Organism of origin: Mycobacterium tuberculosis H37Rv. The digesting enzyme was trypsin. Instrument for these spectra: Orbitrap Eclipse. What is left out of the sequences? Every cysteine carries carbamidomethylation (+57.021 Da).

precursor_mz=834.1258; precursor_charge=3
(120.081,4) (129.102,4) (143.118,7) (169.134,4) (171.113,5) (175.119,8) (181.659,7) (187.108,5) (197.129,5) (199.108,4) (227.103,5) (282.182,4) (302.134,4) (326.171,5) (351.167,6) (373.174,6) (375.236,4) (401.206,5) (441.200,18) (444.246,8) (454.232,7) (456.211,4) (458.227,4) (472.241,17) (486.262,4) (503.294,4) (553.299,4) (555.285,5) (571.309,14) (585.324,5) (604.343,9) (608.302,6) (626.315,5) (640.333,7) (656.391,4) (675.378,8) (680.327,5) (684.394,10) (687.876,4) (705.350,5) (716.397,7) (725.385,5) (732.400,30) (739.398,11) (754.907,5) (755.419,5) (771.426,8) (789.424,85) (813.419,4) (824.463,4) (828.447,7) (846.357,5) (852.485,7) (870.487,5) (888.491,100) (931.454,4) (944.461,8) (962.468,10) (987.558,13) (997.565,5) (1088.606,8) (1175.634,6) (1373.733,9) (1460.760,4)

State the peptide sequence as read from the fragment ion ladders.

The precursor m/z of 834.1258 at charge 3+ translates to a neutral mass of 2499.356 Da.

y fragments, read from the C-terminus, starting with one water and one proton (19.018):
y1 175.119: +156.101 = R
y3 375.236: +200.117 = a mass that would fit L/I + S, or T + V
y4 503.294: +128.058 = Q
y5 604.343: +101.049 = T
y6 675.378: +71.035 = A
y7 732.400: +57.022 = G
y8 789.424: +57.024 = G
y9 888.491: +99.067 = V
y10 987.558: +99.067 = V
y11 1088.606: +101.048 = T
y12 1175.634: +87.028 = S
y14 1373.733: +198.099 = a mass that would fit P + T
y15 1460.760: +87.027 = S
Interval from the last y ion to the full peptide (MH+): 1039.60 = residues left unassigned

b ions read from the N-terminal end; the starting point is a proton (1.007):
b2 171.113: +170.106 = a mass that would fit A + V, or G + L/I
b4 373.174: +202.061 = a mass that would fit A + M, or D + S
b5 472.241: +99.067 = V
b6 571.309: +99.068 = V
b7 684.394: +113.085 = L/I
b8 771.426: +87.032 = S
b9 870.487: +99.061 = V

From b 870.487, y 1460.760 and the neutral mass: 170.12 = a mass that would fit A + V, or G + L/I

Reading, N- to C-terminus: [170.106 Da][202.061 Da]VVLSV[170.12 Da]S[198.099 Da]STVVGGATQ[200.117 Da]R (unresolved stretches are given as masses). L = Leu or Ile.

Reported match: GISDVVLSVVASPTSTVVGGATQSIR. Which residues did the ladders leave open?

170.106 Da is GI, whose residues add up to 170.106.
202.061 Da is SD, whose residues add up to 202.059.
170.12 Da is VA, whose residues add up to 170.106.
198.099 Da is PT, whose residues add up to 198.100.
200.117 Da is SI, whose residues add up to 200.116.
Whole peptide: calculated 2499.354 Da, measured 2499.356.

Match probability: 99%
Peaks accounted for: y9+ 888.491, y8+ 789.424, y7+ 732.400, b5+ 472.241, b6+ 571.309, y10+ 987.558, b7+ 684.394, y14+ 1373.733, y5+ 604.343, y1+ 175.119, a5+ 444.246, y6+ 675.378, y11+ 1088.606, b8+ 771.426, a2+ 143.118, prec-NH3+++ 828.447, b9-H2O+ 852.485, b5-H2O+ 454.232, y12+ 1175.634, b4+ 373.174, b9+ 870.487, internal SV 187.108, internal SDVV 401.206, internal PTSTVV 585.324, b2+ 171.113, y4-NH3+ 486.262, internal PT 199.108, y4+ 503.294, internal SDV 302.134, y3+ 375.236, b6-H2O+ 553.299, y15+ 1460.760